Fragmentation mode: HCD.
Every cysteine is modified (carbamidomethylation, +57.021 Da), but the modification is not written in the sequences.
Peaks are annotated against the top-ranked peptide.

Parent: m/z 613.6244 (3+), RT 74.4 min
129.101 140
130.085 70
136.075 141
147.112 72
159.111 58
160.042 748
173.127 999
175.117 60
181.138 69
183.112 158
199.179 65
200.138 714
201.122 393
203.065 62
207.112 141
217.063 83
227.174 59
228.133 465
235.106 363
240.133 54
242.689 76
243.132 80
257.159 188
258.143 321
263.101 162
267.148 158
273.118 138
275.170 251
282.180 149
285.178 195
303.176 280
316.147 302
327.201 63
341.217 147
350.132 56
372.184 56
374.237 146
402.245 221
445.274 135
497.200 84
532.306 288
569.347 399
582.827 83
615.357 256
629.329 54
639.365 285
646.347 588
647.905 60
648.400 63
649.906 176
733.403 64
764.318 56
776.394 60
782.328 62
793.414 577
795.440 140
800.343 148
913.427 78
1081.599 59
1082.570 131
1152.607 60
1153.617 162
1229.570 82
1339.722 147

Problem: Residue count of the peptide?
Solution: 16 residues in total.

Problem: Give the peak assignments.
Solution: 129.101 (y1-H2O) | 130.085 (y1-NH3) | 147.112 (y1) | 173.127 (a2) | 183.112 (b2-H2O) | 201.122 (b2) | 257.159 (y2-H2O) | 258.143 (y2-NH3) | 273.118 (internal NSA) | 275.170 (y2) | 316.147 (b3) | 350.132 (internal FSD) | 372.184 (internal NSAV) | 374.237 (y3) | 445.274 (y4) | 497.200 (internal DFFS) | 532.306 (y5) | 646.347 (y6) | 776.394 (y7-NH3) | 793.414 (y7) | 1229.570 (y11)

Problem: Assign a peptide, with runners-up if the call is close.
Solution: SLDFFSDSFFNSAVQK
Certainty: 0.99
Other contenders: none close

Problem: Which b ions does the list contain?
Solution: b2 and b3.